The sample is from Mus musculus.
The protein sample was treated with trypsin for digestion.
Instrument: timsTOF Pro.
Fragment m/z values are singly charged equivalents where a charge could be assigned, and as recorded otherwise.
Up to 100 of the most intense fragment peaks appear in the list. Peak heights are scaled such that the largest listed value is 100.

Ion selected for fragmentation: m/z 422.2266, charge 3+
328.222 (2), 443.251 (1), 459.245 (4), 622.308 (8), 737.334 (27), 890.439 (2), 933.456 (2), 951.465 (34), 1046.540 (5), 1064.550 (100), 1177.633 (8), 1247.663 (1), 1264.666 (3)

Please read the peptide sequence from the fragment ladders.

Precursor record: m/z 422.2266 | charge 3+ | neutral mass 1263.658 Da.

From the C-terminus, the y series, with water plus one proton (19.018) as its origin:
y 459.245: +440.227 = a gap, not read here
y 622.308: +163.063 = Y
y 737.334: +115.026 = D
y 951.465: +214.131 = maybe L/I + T; order not shown
y 1064.550: +113.085 = L/I
y 1177.633: +113.083 = L/I
From the final y ion to the whole peptide (MH+): 87.03 = S

The steps fix SLL[214.131 Da]DY[440.227 Da], where a mass stands for residues that they leave open. Mass does not tell L from I, so L stands for either.

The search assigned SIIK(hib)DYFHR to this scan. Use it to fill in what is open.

Gap 214.131 -> K(hib) (214.132)
Gap 440.227 -> FHR (440.228)
Peptide mass: 1263.661 Da (calculated).

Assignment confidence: 0.90
Ions assigned: y3+ 459.25; y4+ 622.31; y5+ 737.33; y6+ 951.47; y7+ 1064.55; y8+ 1177.63; y6-H2O+ 933.46; y7-H2O+ 1046.54; prec+ 1264.67; internal IK(hib) 328.22; internal IK(hib)D 443.25